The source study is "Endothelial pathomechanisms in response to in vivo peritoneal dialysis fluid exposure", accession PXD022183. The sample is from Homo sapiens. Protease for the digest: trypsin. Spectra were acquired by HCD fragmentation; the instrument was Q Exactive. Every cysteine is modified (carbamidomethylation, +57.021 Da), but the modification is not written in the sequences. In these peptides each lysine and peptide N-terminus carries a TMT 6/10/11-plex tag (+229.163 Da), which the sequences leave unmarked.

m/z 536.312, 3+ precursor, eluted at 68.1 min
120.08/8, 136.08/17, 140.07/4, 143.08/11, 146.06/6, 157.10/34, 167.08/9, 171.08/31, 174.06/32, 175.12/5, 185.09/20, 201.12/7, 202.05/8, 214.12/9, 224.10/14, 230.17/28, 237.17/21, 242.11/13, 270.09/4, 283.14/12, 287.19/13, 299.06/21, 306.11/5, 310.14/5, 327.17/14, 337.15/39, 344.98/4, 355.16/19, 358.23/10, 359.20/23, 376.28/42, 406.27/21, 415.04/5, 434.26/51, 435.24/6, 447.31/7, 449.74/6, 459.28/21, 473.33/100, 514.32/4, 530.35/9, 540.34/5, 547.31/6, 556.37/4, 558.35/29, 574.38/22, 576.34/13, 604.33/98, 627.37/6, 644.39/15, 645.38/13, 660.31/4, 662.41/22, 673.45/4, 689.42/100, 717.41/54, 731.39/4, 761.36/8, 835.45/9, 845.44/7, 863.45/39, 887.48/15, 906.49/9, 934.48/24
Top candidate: QTVSW[Dioxidation]AVTPK - 0.90
PTMs: dioxidation on W5 | Elemental formula: C67[13C]8H121N15[15N]2O21 | Intensity explained: 33% | Bonds covered: 9 of 9 | Measured neutral mass: 1605.914 Da
Annotated peaks: 376.28: y1; 473.33: y2; 237.17: y2++; 574.38: y3; 673.45: y4; 358.23: b1; 459.28: b2; 558.35: b3; 645.38: b4; 863.45: b5; 934.48: b6; 556.37: y3-H2O; 540.34: b3-H2O; 627.37: b4-H2O; 845.44: b5-H2O; 530.35: a3; 835.45: a5; 906.49: a6; 230.17: cleaved tag